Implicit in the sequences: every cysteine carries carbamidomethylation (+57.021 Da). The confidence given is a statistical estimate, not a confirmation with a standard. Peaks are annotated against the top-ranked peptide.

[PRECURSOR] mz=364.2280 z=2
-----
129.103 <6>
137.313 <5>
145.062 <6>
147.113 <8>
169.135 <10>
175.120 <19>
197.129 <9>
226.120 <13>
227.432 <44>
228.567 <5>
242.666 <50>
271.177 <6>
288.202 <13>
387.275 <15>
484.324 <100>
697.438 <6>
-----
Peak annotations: 175.120: y1+ | 288.202: y2+ | 387.275: y3+ | 484.324: y4+ | 242.666: y4++ | 145.062: b2+ | 271.177: y2-NH3+ | 226.120: b3-H2O+ | 169.135: internal VP-CO | 197.129: internal VP
Peptide candidates:
1. GSVPVLR - 0.99
Modifications: none | Elemental formula: C32H58N10O9 | Calculated mass: 726.4388 Da | Share of listed intensity explained: 76% | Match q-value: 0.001

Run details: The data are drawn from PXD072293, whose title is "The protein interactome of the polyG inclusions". Taxon: Homo sapiens. The study identifies proteins associated with polyG intranuclear inclusions, relevant to neuronal intranuclear inclusion disease. HEK293T cells expressing nuclear-localized polyG–EGFP were lysed and the inclusions were purified by differential centrifugation and high-salt and sarcosyl washes, then analysed by proteomics. Conditions of this sample: strain: HEK293T; material: cells; genotype: nuclear polyG-EGFP overexpression; treatment: transfection with polyG-EGFP plasmid; time: 48 hours post transfection; extract: purified sarcosyl-insoluble inclusion fraction. Proteolytic enzyme: trypsin. Acquired on timsTOF Pro with HCD.